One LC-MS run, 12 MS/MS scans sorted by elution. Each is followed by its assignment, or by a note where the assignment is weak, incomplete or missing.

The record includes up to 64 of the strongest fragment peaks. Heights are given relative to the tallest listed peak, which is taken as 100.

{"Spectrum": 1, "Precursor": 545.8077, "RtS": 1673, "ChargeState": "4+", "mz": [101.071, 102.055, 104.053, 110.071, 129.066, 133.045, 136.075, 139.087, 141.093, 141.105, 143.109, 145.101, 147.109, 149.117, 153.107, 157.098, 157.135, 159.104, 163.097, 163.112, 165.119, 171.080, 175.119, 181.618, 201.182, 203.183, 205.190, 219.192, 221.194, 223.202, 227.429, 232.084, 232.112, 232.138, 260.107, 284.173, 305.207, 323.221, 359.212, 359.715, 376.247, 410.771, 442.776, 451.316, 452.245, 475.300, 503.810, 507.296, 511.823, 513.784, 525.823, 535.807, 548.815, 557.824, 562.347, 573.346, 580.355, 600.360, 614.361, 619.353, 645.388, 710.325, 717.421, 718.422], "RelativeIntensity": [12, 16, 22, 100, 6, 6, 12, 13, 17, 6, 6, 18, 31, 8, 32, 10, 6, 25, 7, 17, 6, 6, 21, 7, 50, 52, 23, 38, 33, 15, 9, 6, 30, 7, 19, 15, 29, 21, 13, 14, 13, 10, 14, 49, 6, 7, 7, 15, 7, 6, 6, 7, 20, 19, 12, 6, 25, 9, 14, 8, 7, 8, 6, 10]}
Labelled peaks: imm(Q) (101.071) | imm(E) (102.055) | imm(M) (104.053) | b2++ (442.776) | y1 (451.316) | b1 (452.245) | b3++ (507.296) | b4-H2O++ (548.815) | b4++ (557.824) | y2-H2O (562.347) | y2 (580.355) | b5++ (614.361)
Matches:
  (itraq8)-M(ox)K(itraq8)ETIMNQEK(itraq8) (99%)
Chemical formula: C72[13C]21H162N23[15N]3O28S2 | Theoretical neutral mass: 2179.2109 Da | Measured neutral mass: 2179.202 Da

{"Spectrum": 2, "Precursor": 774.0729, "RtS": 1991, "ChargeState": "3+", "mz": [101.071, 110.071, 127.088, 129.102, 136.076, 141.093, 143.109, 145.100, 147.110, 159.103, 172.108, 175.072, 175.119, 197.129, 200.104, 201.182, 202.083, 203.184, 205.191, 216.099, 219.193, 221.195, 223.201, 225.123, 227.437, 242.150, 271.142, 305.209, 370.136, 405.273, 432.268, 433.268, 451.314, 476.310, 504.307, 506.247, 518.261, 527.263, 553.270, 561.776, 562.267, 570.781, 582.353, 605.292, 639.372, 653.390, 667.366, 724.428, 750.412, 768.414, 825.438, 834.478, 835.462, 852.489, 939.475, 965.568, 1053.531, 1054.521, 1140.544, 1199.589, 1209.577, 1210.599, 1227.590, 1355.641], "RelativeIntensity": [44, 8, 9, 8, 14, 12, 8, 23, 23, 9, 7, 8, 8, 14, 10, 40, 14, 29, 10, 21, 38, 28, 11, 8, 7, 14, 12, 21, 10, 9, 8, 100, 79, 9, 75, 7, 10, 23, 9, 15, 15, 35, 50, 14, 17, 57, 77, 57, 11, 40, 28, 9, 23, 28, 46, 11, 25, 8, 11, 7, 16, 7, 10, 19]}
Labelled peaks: imm(Q) (101.071) | imm(Y) (136.076) | int SS (175.072) | int NS (202.083) | int QI (242.150) | intact tag (305.209) | a1 (405.273) | b1 (433.268) | y1 (451.314) | a2 (476.310) | b2 (504.307) | y2 (582.353) | a3 (639.372) | y3 (653.390) | b3 (667.366) | y4 (724.428) | b4-H2O (750.412) | b4 (768.414) | b5 (825.438) | y5-NH3 (835.462) | y5 (852.489) | b6 (939.475) | y6 (965.568) | b7 (1053.531) | b8 (1140.544) | a9 (1199.589) | b9-H2O (1209.577) | b9 (1227.590) | b10 (1355.641)
Matches:
  (itraq8)-QAYTGNNSSQIQAAMK(itraq8) (99%)
Chemical formula: C84[13C]14H162N28[15N]2O32S | Theoretical neutral mass: 2319.2103 Da | Measured neutral mass: 2319.197 Da

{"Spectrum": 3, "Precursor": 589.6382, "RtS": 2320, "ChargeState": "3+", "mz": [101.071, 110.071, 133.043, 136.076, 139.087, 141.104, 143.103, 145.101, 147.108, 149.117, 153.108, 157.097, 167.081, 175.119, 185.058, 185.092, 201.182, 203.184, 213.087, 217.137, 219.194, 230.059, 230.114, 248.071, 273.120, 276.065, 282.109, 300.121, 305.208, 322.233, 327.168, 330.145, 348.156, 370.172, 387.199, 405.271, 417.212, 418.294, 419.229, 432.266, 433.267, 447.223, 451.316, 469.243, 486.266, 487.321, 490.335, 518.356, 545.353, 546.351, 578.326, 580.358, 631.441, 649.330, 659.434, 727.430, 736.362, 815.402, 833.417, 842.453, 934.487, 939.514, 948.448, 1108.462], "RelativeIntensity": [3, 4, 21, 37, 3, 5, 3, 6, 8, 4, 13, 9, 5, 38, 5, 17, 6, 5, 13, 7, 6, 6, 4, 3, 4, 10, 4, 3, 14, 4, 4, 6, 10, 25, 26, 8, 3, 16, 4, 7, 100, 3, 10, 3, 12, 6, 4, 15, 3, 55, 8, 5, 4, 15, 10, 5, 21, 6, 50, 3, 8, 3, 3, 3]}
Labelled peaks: imm(Q) (101.071) | imm(C(cam)) (133.043) | imm(Y) (136.076) | int PS-CO (157.097) | int PS-H2O (167.081) | y1 (175.119) | int PS (185.092) | int DP (213.087) | int C(cam)D-CO (248.071) | y2-NH3 (273.120) | int C(cam)D (276.065) | int DPS-H2O (282.109) | int DPS (300.121) | int PSY-H2O (330.145) | int PSY (348.156) | y3-NH3 (370.172) | y3 (387.199) | a1 (405.271) | y7++ (417.212) | b1 (433.267) | int PSYV (447.223) | y4-NH3 (469.243) | y4 (486.266) | a2 (518.356) | b2 (546.351) | a3 (631.441) | y5 (649.330) | b3 (659.434) | y6 (736.362) | y7-H2O (815.402) | y7 (833.417) | b5 (934.487) | y8 (948.448) | y9 (1108.462)
Matches:
  (itraq8)-QLIC(cam)DPSYVPDR (99%)
Chemical formula: C70[13C]7H123N20[15N]O24S | Theoretical neutral mass: 1765.8976 Da | Measured neutral mass: 1765.893 Da

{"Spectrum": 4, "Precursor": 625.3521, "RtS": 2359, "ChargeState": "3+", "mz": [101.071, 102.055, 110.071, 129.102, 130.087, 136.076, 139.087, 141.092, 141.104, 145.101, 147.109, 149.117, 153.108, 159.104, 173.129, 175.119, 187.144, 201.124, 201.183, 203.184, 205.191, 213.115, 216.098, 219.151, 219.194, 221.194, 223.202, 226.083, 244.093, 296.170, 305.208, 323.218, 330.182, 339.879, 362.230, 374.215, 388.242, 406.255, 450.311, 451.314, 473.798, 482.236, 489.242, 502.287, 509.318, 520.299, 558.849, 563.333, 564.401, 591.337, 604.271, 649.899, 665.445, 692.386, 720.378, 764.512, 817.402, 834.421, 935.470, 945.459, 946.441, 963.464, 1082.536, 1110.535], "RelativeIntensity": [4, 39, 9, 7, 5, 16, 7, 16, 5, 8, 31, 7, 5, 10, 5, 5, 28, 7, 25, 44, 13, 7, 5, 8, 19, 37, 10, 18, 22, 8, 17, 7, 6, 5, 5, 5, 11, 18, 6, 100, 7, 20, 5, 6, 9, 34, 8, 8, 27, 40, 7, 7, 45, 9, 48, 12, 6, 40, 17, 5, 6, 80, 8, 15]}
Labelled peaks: imm(E) (102.055) | int VT-CO (173.129) | int VT (201.124) | int EN-CO (216.098) | int EN-H2O (226.083) | int EN (244.093) | intact tag (305.208) | b1 (406.255) | y1 (451.314) | b2-H2O (502.287) | b2 (520.299) | a3 (563.333) | y2 (564.401) | b3 (591.337) | y3 (665.445) | a4 (692.386) | b4 (720.378) | y4 (764.512) | b5-NH3 (817.402) | b5 (834.421) | a6 (935.470) | b6-H2O (945.459) | b6-NH3 (946.441) | b6 (963.464) | a7 (1082.536) | b7 (1110.535)
Matches:
  (itraq8)-TNAENEFVTIK(itraq8) (99%)
Chemical formula: C69[13C]14H136N20[15N]2O26 | Theoretical neutral mass: 1873.0407 Da | Measured neutral mass: 1873.034 Da

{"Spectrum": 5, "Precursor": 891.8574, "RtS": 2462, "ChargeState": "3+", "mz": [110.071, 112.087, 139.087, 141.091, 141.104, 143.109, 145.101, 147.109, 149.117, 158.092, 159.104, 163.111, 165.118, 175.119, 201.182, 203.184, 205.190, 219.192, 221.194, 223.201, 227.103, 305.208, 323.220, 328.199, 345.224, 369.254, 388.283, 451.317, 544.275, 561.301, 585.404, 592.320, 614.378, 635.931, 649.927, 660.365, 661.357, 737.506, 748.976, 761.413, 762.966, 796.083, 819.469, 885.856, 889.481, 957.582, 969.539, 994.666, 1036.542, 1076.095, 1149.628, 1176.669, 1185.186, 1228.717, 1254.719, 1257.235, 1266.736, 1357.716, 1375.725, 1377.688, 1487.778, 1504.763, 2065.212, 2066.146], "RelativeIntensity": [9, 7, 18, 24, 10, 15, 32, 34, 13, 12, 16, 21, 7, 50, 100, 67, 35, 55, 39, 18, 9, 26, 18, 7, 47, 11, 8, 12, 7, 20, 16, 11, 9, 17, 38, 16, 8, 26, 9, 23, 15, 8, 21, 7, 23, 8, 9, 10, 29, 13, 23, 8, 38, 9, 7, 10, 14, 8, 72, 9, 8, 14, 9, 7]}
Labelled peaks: imm(R-NH3) (112.087) | y1-NH3 (158.092) | y1 (175.119) | y3-NH3 (328.199) | y3 (345.224) | b1++ (369.254) | y5-NH3 (544.275) | y5 (561.301) | b2++ (585.404) | b3++ (649.927) | y6 (660.365) | b1 (737.506) | y7 (761.413) | b5++ (762.966) | p-H2O+++ (885.856) | y8 (889.481) | y9 (1036.542) | y10 (1149.628) | b13-NH3++ (1185.186) | y12-H2O (1357.716) | y12 (1375.725) | y13 (1504.763)
Matches:
  (itraq8)-K(itraq8)K(itraq8)EPELFQTVSEGLR (99%)
Chemical formula: C99[13C]21H201N30[15N]3O34 | Theoretical neutral mass: 2672.5629 Da | Measured neutral mass: 2672.550 Da

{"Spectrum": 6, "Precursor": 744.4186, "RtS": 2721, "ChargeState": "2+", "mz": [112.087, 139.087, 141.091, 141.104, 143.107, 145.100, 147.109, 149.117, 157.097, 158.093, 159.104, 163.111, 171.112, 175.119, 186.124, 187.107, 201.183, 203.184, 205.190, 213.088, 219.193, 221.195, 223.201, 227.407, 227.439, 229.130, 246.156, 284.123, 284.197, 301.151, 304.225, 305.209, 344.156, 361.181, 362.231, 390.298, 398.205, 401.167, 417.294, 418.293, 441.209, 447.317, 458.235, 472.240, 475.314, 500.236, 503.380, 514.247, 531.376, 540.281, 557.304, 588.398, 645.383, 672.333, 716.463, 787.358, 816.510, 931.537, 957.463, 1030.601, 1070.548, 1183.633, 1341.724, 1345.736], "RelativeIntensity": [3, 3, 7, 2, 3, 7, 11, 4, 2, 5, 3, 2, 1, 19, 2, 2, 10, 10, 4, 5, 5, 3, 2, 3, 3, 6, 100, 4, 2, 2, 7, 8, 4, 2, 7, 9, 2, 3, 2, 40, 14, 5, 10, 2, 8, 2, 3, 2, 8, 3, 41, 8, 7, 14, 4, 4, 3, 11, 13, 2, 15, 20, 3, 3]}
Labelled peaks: imm(R-NH3) (112.087) | y1-NH3 (158.093) | int IG (171.112) | y1 (175.119) | int PD (213.088) | y2-NH3 (229.130) | y2 (246.156) | int PDA (284.123) | int IGI (284.197) | y3-NH3 (344.156) | y3 (361.181) | a1 (390.298) | int GIDD (401.167) | b1 (418.293) | y4-NH3 (441.209) | y4 (458.235) | a2 (503.380) | b2 (531.376) | y5-NH3 (540.281) | y5 (557.304) | b3 (588.398) | y6 (672.333) | y7 (787.358) | b5 (816.510) | b6 (931.537) | y9 (957.463) | b7 (1030.601) | y10 (1070.548)
Matches:
  (itraq8)-LIGIDDVPDAR (99%)
Chemical formula: C58[13C]7H110N17[15N]O21 | Theoretical neutral mass: 1486.8298 Da | Measured neutral mass: 1486.823 Da

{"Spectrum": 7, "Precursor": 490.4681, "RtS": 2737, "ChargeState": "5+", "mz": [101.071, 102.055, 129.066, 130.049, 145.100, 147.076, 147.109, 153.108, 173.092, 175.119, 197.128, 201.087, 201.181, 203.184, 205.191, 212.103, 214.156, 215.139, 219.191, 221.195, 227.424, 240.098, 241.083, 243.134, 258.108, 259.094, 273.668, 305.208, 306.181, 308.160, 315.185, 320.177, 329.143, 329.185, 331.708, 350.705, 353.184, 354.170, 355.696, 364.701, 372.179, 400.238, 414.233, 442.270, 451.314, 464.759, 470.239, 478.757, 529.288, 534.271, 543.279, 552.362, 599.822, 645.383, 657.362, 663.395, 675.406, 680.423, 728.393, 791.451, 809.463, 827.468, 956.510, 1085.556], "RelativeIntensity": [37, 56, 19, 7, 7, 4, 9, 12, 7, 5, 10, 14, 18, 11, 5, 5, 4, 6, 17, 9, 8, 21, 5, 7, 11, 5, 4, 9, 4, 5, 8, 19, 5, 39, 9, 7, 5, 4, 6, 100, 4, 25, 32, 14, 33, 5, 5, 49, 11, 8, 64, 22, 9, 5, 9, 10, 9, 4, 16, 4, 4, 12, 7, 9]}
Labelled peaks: imm(Q) (101.071) | imm(E) (102.055) | int AE-CO (173.092) | int AE (201.087) | int EL-CO (215.139) | int EQ-H2O (240.098) | int EE-H2O (241.083) | int EL (243.134) | int EQ (258.108) | int EE (259.094) | b3-H2O++ (320.177) | int AEQ (329.143) | b3++ (329.185) | y3-H2O++ (331.708) | b4-H2O++ (355.696) | b4++ (364.701) | b5++ (414.233) | b1 (442.270) | y1 (451.314) | b6-NH3++ (470.239) | b6++ (478.757) | b7-H2O++ (534.271) | b7++ (543.279) | y2 (552.362) | b8++ (599.822) | b3 (657.362) | y3-NH3 (663.395) | y3 (680.423) | b4 (728.393) | y4-H2O (791.451) | y4 (809.463) | b5 (827.468) | b6 (956.510) | b7 (1085.556)
Matches:
  (itraq8)-HSQAVEELAEQLEQTK(itraq8) (99%)
Chemical formula: C91[13C]14H174N28[15N]2O36 | Theoretical neutral mass: 2447.3117 Da | Measured neutral mass: 2447.304 Da

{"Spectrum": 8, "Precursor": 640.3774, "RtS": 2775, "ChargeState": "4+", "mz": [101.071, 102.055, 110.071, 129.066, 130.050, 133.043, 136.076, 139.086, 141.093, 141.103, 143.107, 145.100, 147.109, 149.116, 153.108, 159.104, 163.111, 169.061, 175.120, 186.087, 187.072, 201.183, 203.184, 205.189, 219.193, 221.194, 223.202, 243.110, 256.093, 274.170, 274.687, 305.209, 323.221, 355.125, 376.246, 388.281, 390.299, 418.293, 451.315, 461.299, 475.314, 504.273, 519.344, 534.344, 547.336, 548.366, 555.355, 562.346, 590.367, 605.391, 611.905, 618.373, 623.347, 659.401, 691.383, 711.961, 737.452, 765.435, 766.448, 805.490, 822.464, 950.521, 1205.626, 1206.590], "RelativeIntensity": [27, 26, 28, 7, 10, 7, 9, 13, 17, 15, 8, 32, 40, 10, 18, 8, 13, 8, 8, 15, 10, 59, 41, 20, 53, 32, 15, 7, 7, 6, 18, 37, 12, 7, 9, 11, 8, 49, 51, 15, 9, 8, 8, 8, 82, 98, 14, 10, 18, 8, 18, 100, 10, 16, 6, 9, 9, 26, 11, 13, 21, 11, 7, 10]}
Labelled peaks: imm(Q) (101.071) | imm(E) (102.055) | int GE-H2O (169.061) | int GQ (186.087) | int GE (187.072) | y2++ (274.687) | intact tag (305.209) | a1 (390.299) | b1 (418.293) | y1 (451.315) | a2 (519.344) | b2 (547.336) | y2 (548.366) | y4++ (555.355) | int K(itraq8)E (562.346) | a3 (590.367) | y5++ (611.905) | b3 (618.373) | y3-H2O (659.401) | y7++ (711.961) | b4 (765.435) | b5 (822.464) | b6 (950.521) | b9-NH3 (1206.590)
Matches:
  (itraq8)-LEAFGQGESILK(itraq8)EPK(itraq8) (99%)
Chemical formula: C95[13C]21H192N27[15N]3O33 | Theoretical neutral mass: 2557.4884 Da | Measured neutral mass: 2557.480 Da

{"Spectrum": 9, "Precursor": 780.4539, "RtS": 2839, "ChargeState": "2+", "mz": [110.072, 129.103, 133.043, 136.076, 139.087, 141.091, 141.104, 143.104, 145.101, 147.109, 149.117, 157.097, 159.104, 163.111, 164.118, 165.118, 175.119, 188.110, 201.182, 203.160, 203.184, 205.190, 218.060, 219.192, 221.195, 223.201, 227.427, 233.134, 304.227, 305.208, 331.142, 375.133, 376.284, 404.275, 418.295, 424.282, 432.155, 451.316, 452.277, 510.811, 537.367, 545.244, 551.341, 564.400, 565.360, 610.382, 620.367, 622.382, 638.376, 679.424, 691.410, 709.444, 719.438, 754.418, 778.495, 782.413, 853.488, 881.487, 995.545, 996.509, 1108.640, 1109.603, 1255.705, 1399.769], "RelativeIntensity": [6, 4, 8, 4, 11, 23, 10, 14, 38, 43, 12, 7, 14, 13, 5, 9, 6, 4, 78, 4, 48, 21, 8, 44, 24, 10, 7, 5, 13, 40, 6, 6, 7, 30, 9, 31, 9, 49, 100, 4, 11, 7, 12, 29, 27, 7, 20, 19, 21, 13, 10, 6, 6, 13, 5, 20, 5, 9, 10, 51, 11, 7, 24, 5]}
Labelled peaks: imm(C(cam)) (133.043) | int LGC(cam) (331.142) | int C(cam)VD (375.133) | a1 (424.282) | int GC(cam)VD (432.155) | y1 (451.316) | b1 (452.277) | a2 (537.367) | y2 (564.400) | b2 (565.360) | b3 (622.382) | y3 (679.424) | a4 (754.418) | y4 (778.495) | b4 (782.413) | a5 (853.488) | b5 (881.487) | y6 (995.545) | b6 (996.509) | y7 (1108.640) | b7 (1109.603)
Matches:
  (itraq8)-FLGC(cam)VDIK(itraq8) (99%)
Chemical formula: C57[13C]14H118N16[15N]2O18S | Theoretical neutral mass: 1558.9003 Da | Measured neutral mass: 1558.893 Da

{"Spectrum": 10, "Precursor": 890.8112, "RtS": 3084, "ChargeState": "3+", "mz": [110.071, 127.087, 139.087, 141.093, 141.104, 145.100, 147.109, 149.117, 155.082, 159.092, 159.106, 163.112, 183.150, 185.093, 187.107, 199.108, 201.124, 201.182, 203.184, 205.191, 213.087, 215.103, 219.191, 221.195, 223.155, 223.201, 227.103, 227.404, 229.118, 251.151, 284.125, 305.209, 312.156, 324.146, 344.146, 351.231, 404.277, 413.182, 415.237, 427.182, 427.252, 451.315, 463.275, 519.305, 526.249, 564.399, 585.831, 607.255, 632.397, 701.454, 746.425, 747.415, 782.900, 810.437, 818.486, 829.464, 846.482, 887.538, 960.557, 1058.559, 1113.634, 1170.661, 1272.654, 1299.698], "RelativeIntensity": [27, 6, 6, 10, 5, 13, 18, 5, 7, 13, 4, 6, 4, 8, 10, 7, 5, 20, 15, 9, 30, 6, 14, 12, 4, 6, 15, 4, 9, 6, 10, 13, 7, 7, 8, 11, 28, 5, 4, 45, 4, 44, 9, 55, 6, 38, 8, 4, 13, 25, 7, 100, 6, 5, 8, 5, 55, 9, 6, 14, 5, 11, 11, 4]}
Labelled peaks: imm(H) (110.071) | int GP-CO (127.087) | int GP (155.082) | imm(W) (159.092) | int PD-CO (185.093) | int DV-CO (187.107) | int PE-CO (199.108) | int DI-CO (201.124) | int PD (213.087) | int DV (215.103) | int HL-CO (223.155) | int PE (227.103) | int DI (229.118) | int HL (251.151) | int EGP (284.125) | intact tag (305.209) | int DVP (312.156) | int WH (324.146) | int DID (344.146) | y3++ (351.231) | b1 (404.277) | int PEW (413.182) | int DVPD (427.182) | y1 (451.315) | b2 (519.305) | int PDVDV (526.249) | y2 (564.399) | y7++ (585.831) | b3 (632.397) | y3 (701.454) | b4 (747.415) | a5 (818.486) | b5 (846.482) | y4 (887.538) | b7 (1058.559) | y6 (1113.634) | y7 (1170.661) | b9 (1272.654) | y8 (1299.698)
Matches:
  (itraq8)-VDIDVPDVDVEGPEWHLK(itraq8) (99%)
Chemical formula: C107[13C]14H188N28[15N]2O37 | Theoretical neutral mass: 2669.4162 Da | Measured neutral mass: 2669.412 Da

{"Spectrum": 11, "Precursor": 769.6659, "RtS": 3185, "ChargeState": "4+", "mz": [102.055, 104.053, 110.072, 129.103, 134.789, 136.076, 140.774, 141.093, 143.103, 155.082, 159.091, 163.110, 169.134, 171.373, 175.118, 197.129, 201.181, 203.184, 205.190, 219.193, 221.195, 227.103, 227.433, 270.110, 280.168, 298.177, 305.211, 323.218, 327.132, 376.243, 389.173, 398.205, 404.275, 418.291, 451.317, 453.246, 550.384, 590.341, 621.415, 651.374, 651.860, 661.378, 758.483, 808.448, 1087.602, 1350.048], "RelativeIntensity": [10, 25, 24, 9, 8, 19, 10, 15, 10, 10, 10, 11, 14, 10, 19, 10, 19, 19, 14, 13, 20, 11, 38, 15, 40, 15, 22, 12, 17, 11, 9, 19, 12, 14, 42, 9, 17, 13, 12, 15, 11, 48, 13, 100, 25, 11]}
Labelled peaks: imm(E) (102.055) | imm(M) (104.053) | imm(H) (110.072) | int PG (155.082) | int PV-CO (169.134) | int PV (197.129) | int PE (227.103) | int PVT (298.177) | intact tag (305.211) | b1 (404.275) | y1 (451.317) | y2 (550.384) | b3 (590.341) | y3 (621.415) | y9++ (651.374) | b4 (661.378) | y4 (758.483) | b5 (808.448) | b8-H2O (1087.602)
Matches:
  (itraq8)-VEGAFPVTMLPGDGVGPELM(ox)HAVK(itraq8) (70%)
  (itraq8)-VEGAFPVTM(ox)LPGDGVGPELMHAVK(itraq8) (20%)
Measured neutral mass: 3074.634 Da

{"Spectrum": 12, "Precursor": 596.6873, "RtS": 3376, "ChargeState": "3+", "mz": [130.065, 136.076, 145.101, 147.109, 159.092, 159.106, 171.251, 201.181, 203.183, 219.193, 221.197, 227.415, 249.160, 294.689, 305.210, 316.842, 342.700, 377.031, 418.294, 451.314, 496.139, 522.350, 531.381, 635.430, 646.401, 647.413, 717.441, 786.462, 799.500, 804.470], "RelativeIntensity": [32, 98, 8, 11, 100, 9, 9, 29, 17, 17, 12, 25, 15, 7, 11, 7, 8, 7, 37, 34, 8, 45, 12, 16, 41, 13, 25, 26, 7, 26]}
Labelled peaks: imm(Y) (136.076) | imm(W) (159.092) | intact tag (305.210) | b1 (418.294) | y1 (451.314) | y2 (522.350) | b2 (531.381) | y3 (635.430) | b3 (646.401) | b4 (717.441) | b5-H2O (786.462) | b5 (804.470)
Matches:
  (itraq8)-LLDASWYLAK(itraq8) (99%)
Chemical formula: C71[13C]14H134N18[15N]2O21 | Theoretical neutral mass: 1787.0443 Da | Measured neutral mass: 1787.040 Da

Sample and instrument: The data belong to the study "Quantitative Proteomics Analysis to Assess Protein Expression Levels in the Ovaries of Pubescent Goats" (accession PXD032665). The sample is from Capra hircus. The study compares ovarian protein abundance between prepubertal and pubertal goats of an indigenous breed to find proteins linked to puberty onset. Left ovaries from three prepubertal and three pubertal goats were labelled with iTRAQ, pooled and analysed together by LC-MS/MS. Sample conditions: strain: Anhui white goat; material: ovary; itraq mix: prepubertal and pubertal ovaries. Digestion of the proteins employed trypsin. Tandem mass spectra were obtained on Q Exactive HF.